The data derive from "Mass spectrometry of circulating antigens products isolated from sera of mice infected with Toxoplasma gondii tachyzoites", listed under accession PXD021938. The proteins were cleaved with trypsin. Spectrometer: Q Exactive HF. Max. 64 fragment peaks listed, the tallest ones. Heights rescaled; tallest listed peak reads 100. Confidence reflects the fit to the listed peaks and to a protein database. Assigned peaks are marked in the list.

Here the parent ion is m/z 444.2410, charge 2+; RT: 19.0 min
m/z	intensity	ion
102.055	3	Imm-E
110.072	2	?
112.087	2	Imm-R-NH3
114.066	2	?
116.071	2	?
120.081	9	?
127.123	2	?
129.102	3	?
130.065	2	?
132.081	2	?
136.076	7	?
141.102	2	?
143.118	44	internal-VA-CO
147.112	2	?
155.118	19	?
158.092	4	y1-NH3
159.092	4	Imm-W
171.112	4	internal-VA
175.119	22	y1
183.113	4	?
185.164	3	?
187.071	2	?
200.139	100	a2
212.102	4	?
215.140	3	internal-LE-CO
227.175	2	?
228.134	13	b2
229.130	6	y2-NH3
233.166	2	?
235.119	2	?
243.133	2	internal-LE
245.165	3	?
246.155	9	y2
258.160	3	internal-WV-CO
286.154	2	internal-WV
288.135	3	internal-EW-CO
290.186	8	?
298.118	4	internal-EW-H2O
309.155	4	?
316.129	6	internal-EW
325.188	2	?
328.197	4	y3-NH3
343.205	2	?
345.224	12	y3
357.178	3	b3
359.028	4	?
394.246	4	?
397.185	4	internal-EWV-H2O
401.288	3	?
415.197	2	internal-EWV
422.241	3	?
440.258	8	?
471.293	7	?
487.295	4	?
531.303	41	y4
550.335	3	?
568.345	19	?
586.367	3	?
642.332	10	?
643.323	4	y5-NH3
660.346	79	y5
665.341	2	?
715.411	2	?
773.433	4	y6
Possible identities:
  (cam)-GLEWVAR	85%
Theoretical neutral mass: 886.4661 Da | Bond coverage: 6 of 6 | Neutral mass: 886.467 Da | Stretches of unproven order: none